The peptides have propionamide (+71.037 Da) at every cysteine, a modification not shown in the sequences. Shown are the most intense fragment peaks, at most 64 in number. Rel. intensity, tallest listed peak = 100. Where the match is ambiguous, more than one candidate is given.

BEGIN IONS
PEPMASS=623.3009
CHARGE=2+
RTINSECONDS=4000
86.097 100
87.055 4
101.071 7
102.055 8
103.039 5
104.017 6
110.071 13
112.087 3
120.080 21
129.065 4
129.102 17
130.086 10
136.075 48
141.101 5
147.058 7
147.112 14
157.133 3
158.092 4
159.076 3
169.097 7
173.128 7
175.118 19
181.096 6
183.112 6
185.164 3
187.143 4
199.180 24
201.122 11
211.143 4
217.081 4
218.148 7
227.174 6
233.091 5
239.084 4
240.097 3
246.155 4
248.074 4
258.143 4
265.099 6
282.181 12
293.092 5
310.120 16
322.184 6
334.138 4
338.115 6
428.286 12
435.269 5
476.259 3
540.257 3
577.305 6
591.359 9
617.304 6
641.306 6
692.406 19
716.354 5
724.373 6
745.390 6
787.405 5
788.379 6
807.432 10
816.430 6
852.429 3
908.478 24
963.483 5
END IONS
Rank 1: YCTDTGVLFR
Confidence: almost certain, 99%
Close rivals: n/a
PTMs: only the fixed ones; Molecular formula: C55H84N14O17S; Calculated mass: 1244.5860 Da; Precursor error: +1.0 ppm; Intensity explained: 49%; Bond coverage: 7 of 9; Neutral mass: 1244.587 Da; Order taken from the database: Y1-C2, G6-V7
Peak annotations: 175.118 y(1) | 322.184 y(2) | 435.269 y(3) | 591.359 y(5) | 692.406 y(6) | 807.432 y(7) | 908.478 y(8) | 338.115 b(2) | 158.092 y(1)-NH3 | 310.120 a(2) | 159.076 int TG | 217.081 int TD | 258.143 int TGV | 86.097 Imm-L/I | 112.087 Imm-R-NH3 | 120.080 Imm-F | 136.075 Imm-Y

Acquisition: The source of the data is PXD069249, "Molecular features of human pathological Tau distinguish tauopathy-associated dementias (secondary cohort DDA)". The sample comes from Homo sapiens. Brain homogenised, sarkosyl-insoluble fraction isolated, FASP digestion with trypsin, C18 desalting; nanoLC (120 min gradient, C18) on Q Exactive, label-free DDA with HCD. Proteins were subjected to digestion with trypsin. The measurements used Q Exactive HF as the mass spectrometer and HCD for fragmentation.